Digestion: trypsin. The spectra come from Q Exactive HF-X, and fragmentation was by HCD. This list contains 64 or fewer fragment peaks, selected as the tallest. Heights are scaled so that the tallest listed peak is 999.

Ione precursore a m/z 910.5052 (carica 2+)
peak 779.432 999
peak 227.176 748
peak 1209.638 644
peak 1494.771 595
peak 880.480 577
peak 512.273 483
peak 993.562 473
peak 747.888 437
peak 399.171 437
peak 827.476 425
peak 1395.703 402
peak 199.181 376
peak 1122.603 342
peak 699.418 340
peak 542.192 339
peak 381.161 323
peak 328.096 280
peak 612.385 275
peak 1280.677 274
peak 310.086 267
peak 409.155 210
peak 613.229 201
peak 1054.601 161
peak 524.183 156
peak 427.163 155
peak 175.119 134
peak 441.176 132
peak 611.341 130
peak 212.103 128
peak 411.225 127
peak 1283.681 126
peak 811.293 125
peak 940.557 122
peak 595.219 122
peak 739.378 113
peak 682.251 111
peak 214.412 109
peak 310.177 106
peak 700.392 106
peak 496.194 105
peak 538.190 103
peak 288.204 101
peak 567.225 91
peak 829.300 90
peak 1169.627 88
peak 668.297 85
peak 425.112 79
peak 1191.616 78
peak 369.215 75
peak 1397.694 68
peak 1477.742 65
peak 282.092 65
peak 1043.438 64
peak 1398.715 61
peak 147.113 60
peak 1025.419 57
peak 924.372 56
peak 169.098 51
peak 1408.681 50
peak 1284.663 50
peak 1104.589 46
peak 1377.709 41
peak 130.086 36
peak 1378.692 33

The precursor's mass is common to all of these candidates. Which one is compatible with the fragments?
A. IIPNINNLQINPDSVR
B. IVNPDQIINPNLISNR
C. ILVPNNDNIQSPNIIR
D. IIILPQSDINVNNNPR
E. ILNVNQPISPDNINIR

Option C. Count of matched b and y ions: 3 for A, 2 for B, 12 for C, 2 for D and 5 for E.

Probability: 99%
Fragment annotation: 175.12 (y1+) | 288.20 (y2+) | 612.39 (y5+) | 699.42 (y6+) | 827.48 (y7+) | 940.56 (y8+) | 1054.60 (y9+) | 1169.63 (y10+) | 1283.68 (y11+) | 1494.77 (y13+) | 747.89 (y13++) | 227.18 (b2+) | 1477.74 (y13-NH3+) | 739.38 (y13-NH3++) | 199.18 (a2+) | 441.18 (int(PNND)) | 668.30 (int(PNNDNI))